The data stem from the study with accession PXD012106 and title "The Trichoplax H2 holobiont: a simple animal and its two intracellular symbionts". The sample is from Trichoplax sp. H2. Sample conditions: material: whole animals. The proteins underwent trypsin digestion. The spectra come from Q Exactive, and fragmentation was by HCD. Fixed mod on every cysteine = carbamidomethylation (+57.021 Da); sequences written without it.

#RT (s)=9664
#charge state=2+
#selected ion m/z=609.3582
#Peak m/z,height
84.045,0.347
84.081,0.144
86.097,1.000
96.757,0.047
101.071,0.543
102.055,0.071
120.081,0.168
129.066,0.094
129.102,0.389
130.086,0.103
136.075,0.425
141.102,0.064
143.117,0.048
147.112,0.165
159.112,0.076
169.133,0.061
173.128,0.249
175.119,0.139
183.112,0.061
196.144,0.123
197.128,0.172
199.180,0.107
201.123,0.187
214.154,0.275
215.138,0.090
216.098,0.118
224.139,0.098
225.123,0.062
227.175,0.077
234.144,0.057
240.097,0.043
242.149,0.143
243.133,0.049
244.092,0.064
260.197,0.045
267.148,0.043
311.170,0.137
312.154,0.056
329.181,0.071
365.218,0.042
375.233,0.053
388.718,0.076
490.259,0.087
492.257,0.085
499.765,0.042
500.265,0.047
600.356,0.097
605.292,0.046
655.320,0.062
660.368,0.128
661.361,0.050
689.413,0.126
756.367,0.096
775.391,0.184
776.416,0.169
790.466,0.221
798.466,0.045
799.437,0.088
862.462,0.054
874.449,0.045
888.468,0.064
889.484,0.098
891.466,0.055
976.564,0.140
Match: QLSVTSTQLLK
Match confidence: confident
Also possible: n/a
Modifications: none
Elemental formula: C53H96N14O18
Calculated mass: 1216.7027 Da
Mass error: -0.7 ppm
Backbone bonds with an ion: 6 of 10
Protein match: AH domain-containing protein (TRIADDRAFT_2519, B3RR81)
Protein positions: 56-66
Observed mass: 1216.702 Da
Order not fixed by the main ion series: Q1-L2, S6-L9
Fragment matches: 84.045 imm(Q-NH3); 84.081 imm(K-NH3); 86.097 imm(L/I); 101.071 a1; 129.102 y1-H2O; 130.086 y1-NH3; 147.112 y1; 214.154 a2; 224.139 b2-H2O; 225.123 b2-NH3; 242.149 b2; 260.197 y2; 311.170 b3-H2O; 312.154 b3-NH3; 329.181 b3; 600.356 parent-H2O 2+; 689.413 y6; 790.466 y7; 976.564 y9
Likely co-fragmented peptide: LSQLDGIDVTR [z=2] - 175.119 y1; 201.123 b2; 375.233 y3; 490.259 y4; 660.368 y6; 775.391 y7